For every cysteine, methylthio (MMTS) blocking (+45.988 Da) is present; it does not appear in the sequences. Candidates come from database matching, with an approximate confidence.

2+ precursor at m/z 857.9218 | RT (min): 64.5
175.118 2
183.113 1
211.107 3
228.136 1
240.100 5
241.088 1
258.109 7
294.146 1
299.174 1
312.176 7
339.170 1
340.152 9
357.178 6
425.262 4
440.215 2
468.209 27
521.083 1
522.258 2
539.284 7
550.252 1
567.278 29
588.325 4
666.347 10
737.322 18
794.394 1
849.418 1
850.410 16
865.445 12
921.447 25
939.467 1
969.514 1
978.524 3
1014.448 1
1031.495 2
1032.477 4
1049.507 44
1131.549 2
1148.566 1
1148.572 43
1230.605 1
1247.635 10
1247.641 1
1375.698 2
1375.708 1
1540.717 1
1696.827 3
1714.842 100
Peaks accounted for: 175.118 is y1+, 312.176 is y2+, 425.262 is y3+, 588.325 is y4+, 737.322 is y5+, 850.410 is y6+, 921.447 is y7+, 1049.507 is y8+, 1148.572 is y9+, 1247.641 is y10+, 1375.698 is y11+, 211.107 is b2+, 340.152 is b3+, 468.209 is b4+, 567.278 is b5+, 666.347 is b6+, 794.394 is b7+, 865.445 is b8+, 978.524 is b9+, 1540.717 is b13+, 1032.477 is y8-NH3+, 1131.549 is y9-NH3+, 1230.605 is y10-NH3+, 550.252 is b5-NH3+, 183.113 is a2+, 440.215 is a4+, 539.284 is a5+, 849.418 is precursor-NH3++, 1714.842 is precursor+, 228.136 is int. QV, 240.100 is int. EQ-H2O, 258.109 is int. EQ, 299.174 is int. VQA, 339.170 is int. VEQ-H2O, 357.178 is int. VEQ
Likeliest peptide: [Gln->pyro-Glu]-QVEQVVQAICYLHR
Confidence: very high
Modifications: cyclisation to pyroglutamate on the N-terminus
Theoretical neutral mass: 1713.8331 Da
Intensity explained: 94%
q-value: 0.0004
Protein match: Myotubularin phosphatase domain-containing protein (Tb06.3A7.200, Q585F9)
Precursor neutral mass: 1713.829 Da

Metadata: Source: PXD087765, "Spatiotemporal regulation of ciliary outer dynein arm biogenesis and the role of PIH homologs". The sample was taken from Trypanosoma brucei. Conditions of this sample: genotype: PIH1D1 RNAi knockdown. Protease for the digest: trypsin. These spectra were measured on TripleTOF 5600.